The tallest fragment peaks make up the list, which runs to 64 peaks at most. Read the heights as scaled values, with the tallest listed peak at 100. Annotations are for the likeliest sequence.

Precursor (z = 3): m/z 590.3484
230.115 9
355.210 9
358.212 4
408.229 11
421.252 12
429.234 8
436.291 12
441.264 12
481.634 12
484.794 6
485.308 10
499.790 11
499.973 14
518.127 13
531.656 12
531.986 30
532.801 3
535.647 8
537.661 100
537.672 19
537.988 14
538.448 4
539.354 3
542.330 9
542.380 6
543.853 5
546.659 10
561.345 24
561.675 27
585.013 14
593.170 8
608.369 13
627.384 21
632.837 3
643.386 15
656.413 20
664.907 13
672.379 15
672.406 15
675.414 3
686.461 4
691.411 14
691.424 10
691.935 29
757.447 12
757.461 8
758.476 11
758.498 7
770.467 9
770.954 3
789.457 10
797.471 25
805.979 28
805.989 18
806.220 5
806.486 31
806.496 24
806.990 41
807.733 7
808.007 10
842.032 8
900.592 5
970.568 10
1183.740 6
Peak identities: 230.12 y2+, 358.21 y3+, 542.33 y5+, 643.39 y6+, 608.37 y11++, 672.41 y12++, 757.46 y14++, 805.98 y15++, 537.66 y15+++, 499.79 b10++, 770.47 b15++, 484.79 y9-H2O++, 797.47 y15-NH3++, 408.23 b5-H2O+, 806.49 y15++ 13C, 806.99 y15++ 13C2
Peptide: SAPAVQTKSKKTLAKPN
Confidence: 99%
Mass error: +1.5 ppm; Matched intensity: 38%; Bonds covered: 9 of 16; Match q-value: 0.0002; Neutral mass: 1768.023 Da

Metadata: Sample from Mus musculus. Sample details: material: liver; extract: endogenous peptide extract. Take into account that no protease digestion was applied to these peptides. Acquisition instrument: timsTOF HT.